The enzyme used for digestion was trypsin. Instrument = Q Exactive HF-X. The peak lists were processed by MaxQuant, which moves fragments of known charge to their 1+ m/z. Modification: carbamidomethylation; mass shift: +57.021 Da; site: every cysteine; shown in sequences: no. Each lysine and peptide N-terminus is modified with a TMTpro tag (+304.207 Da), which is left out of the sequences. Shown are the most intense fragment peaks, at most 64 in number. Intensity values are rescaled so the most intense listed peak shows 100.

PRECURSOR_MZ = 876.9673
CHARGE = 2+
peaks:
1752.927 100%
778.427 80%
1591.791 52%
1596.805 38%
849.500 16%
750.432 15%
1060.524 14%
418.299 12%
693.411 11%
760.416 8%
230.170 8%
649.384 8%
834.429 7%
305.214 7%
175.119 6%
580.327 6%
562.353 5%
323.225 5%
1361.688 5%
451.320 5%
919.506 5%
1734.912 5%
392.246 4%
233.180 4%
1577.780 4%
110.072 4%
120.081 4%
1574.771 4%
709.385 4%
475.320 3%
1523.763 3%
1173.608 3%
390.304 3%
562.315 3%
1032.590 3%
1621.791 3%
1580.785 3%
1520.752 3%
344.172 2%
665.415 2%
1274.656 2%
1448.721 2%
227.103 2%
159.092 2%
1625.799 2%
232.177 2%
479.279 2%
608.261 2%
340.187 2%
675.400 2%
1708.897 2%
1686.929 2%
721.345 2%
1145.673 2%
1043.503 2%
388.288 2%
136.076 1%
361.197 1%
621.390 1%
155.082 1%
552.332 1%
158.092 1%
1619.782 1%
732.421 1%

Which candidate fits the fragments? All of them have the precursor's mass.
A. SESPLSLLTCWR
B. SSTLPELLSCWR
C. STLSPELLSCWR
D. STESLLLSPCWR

Answer: B

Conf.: confident
Marked peaks:
y1-17 158.092
immonium W 159.092
y1 175.119
whole tag 305.214
y2-17 344.172
y2 361.197
b1 392.246
b2 479.279
a3 552.332
b3-18 562.315
b3 580.327
y4 608.261
a4 665.415
b4-18 675.400
b4 693.411
y5 721.345
y6 834.429
b6 919.506
b7 1032.590
y8-17 1043.503
y8 1060.524
b8 1145.673
y9 1173.608
y10 1274.656
y11 1361.688
parent 1752.927